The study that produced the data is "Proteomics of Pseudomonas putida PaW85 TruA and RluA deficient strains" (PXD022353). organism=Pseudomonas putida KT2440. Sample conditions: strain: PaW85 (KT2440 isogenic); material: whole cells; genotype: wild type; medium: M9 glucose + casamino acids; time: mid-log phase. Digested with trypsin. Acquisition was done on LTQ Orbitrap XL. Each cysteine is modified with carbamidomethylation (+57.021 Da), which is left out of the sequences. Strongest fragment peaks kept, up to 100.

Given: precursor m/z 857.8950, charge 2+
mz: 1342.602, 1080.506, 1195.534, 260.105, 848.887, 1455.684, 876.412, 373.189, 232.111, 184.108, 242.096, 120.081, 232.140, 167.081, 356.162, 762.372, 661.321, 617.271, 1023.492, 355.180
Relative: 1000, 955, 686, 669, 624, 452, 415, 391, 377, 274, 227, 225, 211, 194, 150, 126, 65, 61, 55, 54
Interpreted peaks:
m/z 120.081: imm F
m/z 232.111: a_2
m/z 232.140: y_2
m/z 242.096: b_2-H2O
m/z 260.105: b_2
m/z 355.180: b_3-H2O
m/z 356.162: b_3-NH3
m/z 373.189: b_3
m/z 617.271: b_5-H2O
m/z 661.321: y_6
m/z 762.372: y_7
m/z 848.887: prec-H2O++
m/z 876.412: y_8
m/z 1023.492: y_9
m/z 1080.506: y_10
m/z 1195.534: y_11
m/z 1342.602: y_12
m/z 1455.684: y_13
Shortlist:
1. QMIFDGFNTSNEVGR | likely, 75%
2. QMLFDGFNTSNEVGR | long shot, 25%
The sequence fits with Ile and with Leu.